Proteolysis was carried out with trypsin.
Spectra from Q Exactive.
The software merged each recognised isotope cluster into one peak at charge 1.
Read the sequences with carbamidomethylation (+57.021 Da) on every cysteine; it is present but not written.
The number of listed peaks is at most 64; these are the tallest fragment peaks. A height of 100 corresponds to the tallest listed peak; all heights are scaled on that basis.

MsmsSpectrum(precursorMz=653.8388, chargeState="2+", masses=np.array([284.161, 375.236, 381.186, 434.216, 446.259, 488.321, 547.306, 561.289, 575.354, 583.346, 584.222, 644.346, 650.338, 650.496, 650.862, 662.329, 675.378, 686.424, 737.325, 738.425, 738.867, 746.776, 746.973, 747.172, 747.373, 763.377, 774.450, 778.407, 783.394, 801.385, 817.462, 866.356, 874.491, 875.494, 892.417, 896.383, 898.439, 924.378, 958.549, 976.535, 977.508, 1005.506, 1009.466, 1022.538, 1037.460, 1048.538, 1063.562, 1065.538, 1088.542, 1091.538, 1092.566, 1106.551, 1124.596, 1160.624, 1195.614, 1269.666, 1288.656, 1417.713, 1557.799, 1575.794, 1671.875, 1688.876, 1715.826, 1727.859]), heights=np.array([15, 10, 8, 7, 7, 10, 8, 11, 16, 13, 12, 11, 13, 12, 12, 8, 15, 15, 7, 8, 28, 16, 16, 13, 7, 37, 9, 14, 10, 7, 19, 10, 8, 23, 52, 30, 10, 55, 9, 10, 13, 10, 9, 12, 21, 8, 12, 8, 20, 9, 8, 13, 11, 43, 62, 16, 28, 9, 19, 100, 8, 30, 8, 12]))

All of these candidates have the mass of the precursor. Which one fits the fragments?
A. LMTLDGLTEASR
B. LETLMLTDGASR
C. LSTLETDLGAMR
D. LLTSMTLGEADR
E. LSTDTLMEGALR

C, LSTLETDLGAMR. Ion matches (b and y): 0 for A, 0 for B, 7 for C, 3 for D and 2 for E.

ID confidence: 0.99
Identified fragments: b3-H2O (284.161) | y4 (434.216) | y5 (547.306) | y6 (662.329) | y7 (763.377) | y8 (892.417) | y9 (1005.506) | y10-H2O (1088.542) | y10 (1106.551)